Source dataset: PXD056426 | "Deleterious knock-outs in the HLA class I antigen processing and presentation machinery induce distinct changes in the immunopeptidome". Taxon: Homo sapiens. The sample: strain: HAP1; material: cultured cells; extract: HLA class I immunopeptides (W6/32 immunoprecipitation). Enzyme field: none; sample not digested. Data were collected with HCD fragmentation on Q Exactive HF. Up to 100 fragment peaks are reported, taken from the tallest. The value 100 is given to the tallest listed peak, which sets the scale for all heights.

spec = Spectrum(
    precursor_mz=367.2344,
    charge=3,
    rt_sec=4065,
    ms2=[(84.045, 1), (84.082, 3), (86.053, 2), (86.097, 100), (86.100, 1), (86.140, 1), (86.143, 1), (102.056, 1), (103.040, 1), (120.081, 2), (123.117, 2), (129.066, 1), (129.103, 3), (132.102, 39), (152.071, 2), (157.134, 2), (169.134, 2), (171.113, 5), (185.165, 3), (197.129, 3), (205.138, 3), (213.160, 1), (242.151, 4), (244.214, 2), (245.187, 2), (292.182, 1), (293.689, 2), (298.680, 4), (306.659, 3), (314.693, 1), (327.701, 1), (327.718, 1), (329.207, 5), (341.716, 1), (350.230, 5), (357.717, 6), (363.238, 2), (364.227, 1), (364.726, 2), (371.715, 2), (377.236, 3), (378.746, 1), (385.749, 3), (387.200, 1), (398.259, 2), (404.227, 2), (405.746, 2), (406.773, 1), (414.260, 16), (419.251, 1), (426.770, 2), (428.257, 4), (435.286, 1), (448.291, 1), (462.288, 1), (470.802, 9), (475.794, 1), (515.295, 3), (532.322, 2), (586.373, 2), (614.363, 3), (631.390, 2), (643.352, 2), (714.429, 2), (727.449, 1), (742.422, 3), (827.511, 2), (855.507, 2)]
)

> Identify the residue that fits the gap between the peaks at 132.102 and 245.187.
A difference of 113.085 is observed; it matches leucine or isoleucine (L/I), residue mass 113.084.

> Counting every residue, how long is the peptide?
10 residues.

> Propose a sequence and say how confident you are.
RETKVLGALL
Estimated probability: 99%

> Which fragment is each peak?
{"Imm-E-H2O": 84.05, "Imm-K-NH3": 84.08, "Imm-L/I": 86.10, "Imm-E": 102.06, "internal-GA": 129.07, "y1": 132.10, "internal-LG": 171.11, "internal-VL-CO": 185.17, "internal-VL": 213.16, "internal-LGA": 242.15, "y2": 245.19, "b5-H2O^2+": 298.68, "b6^2+": 364.23, "b3": 387.20, "b8-H2O^2+": 419.25, "b8^2+": 428.26, "b9-H2O^2+": 475.79, "b4": 515.30, "b5": 614.36, "b6": 727.45, "a8": 827.51, "b8": 855.51}

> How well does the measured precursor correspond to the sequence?
The theoretical m/z is 367.2326, which gives an error of +4.8 ppm.

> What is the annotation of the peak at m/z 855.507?
The peak at m/z 855.507 is b8: the first 8 residues (RETKVLGA), charge 1+.

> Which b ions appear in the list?
b3, b4, b5, b6 and b8.